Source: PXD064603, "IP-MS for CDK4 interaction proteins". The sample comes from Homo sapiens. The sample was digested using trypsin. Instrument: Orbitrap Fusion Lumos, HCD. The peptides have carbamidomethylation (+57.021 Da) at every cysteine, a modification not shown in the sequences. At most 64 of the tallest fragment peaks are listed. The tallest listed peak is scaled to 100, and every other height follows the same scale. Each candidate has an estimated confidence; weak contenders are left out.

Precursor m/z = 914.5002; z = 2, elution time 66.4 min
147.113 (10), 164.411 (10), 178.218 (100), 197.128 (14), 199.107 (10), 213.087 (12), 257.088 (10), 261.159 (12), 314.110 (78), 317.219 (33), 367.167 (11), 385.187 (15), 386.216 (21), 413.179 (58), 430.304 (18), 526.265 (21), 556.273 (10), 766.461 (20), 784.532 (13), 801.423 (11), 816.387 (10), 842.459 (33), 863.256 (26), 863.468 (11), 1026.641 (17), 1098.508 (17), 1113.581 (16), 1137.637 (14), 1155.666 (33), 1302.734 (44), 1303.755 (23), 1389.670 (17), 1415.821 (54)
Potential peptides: {"(fo)-NNGVLFENQLLQIGLK": "90%"}
Formula: C82H134N22O25
Monoisotopic mass: 1826.9890 Da
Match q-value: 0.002
Protein match: AP-2 complex subunit alpha-2 (AP2A2, O94973)
Location: 713-728
Precursor neutral mass: 1826.986 Da
Residues whose order the peaks leave open: N1-N2, N8-Q9, L10-Q12, G14-L15
Marked peaks:
  147.11 y1
  257.09 b2
  261.16 LF internal
  314.11 b3
  317.22 y3
  385.19 a4
  413.18 b4
  430.30 y4
  526.27 b5
  784.53 y7
  1026.64 y9
  1155.67 y10
  1302.73 y11
  1415.82 y12